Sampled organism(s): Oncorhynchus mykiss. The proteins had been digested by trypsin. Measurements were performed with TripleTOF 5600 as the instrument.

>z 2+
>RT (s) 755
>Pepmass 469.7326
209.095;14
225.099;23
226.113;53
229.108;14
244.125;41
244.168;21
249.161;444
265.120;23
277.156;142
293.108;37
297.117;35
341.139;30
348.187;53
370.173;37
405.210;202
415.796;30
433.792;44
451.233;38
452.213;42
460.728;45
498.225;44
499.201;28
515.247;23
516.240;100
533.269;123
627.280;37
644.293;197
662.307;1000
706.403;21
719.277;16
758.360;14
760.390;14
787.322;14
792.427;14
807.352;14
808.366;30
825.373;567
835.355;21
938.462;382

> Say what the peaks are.
348.187  y3
405.210  y4
533.269  y5
662.307  y6
825.373  y7
277.156  b2
244.125  y2-NH3
644.293  y6-H2O
807.352  y7-H2O
516.240  b4-H2O
249.161  a2
460.728  p-H2O++
938.462  p

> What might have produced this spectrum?
LYEQGSNK
Estimated confidence: almost certain, 99%

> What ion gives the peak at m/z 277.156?
The peak at m/z 277.156 is b2: the first 2 residues (LY), charge 1+.

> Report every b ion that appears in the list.
b2.